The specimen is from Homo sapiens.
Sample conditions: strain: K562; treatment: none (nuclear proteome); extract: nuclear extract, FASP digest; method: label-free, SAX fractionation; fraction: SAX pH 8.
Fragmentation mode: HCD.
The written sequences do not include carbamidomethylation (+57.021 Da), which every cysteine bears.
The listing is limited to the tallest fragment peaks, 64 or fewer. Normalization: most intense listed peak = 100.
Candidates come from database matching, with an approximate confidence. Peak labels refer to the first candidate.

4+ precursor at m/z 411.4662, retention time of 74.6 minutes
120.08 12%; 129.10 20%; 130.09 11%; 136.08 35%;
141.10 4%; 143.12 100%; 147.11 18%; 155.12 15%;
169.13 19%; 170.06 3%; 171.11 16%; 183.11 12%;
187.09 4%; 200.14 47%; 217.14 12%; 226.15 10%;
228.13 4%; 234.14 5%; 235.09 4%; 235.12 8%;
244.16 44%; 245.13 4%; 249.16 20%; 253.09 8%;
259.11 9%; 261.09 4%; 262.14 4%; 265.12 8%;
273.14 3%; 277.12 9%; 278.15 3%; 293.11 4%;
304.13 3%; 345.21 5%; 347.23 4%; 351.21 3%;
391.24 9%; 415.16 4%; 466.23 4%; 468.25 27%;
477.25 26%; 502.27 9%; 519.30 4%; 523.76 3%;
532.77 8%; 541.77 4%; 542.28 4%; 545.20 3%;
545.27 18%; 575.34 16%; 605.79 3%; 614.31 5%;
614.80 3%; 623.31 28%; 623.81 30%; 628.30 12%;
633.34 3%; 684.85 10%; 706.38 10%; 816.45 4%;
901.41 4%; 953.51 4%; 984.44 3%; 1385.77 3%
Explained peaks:
ion	m/z
y1-H2O+	129.10
y1-NH3+	130.09
Imm-Y	136.08
a2+	143.12
y1+	147.11
b2+	171.11
internal LN-CO	200.14
y2-H2O+	226.15
internal LN	228.13
y2+	244.16
internal HD	253.09
internal YE-CO	265.12
internal YE	293.11
y3+	345.21
y6++	351.21
y8-H2O++	468.25
y8++	477.25
y9-H2O++	532.77
internal YEHD	545.20
y10-H2O++	614.31
y10-NH3++	614.80
y10++	623.31
y10++ iso1	623.81
y7+	816.45
y8+	953.51
Assignment: GLNIYEHDDKLTPK (prob. 99%)
Molecular formula: C73H115N19O24 | Backbone bonds with an ion: 8 of 13 | Source protein: Radixin (RDX, P35241) | Neutral mass: 1641.836 Da